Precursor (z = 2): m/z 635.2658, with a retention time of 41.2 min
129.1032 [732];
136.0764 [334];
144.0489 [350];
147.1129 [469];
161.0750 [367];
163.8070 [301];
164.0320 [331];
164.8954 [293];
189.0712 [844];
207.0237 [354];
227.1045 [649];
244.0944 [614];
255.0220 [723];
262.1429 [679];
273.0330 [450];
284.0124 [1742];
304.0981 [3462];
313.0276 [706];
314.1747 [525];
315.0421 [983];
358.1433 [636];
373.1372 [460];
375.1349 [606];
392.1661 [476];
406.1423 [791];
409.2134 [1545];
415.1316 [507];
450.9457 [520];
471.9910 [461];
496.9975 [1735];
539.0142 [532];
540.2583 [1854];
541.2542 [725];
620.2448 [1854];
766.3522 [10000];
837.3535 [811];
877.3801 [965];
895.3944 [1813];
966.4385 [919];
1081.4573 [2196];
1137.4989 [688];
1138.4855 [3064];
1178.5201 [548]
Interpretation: MGDAQ[Deamidated]PEMFDK
How sure: 99%
Could also be: -
Modified residues: deamidation on Q5; Calculated monoisotopic mass: 1268.5053 Da; Mass error: +9.2 ppm; Cleavages seen: 9 of 10; Taxon: Homo sapiens; Residues whose order the peaks leave open: P6-E7
Annotation: 129.1032 -> y1-H2O, 147.1129 -> y1, 161.0750 -> a2, 189.0712 -> b2, 227.1045 -> internal Q[Deamidated]P, 244.0944 -> internal GDA, 262.1429 -> y2, 304.0981 -> b3, 373.1372 -> internal GDAQ[Deamidated], 375.1349 -> b4, 409.2134 -> y3, 540.2583 -> y4, 620.2448 -> internal PEMFD, 766.3522 -> y6, 877.3801 -> y7-H2O, 895.3944 -> y7, 966.4385 -> y8, 1081.4573 -> y9, 1138.4855 -> y10

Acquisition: organism=Homo sapiens. The digesting enzyme was trypsin. Precursors were fragmented using HCD.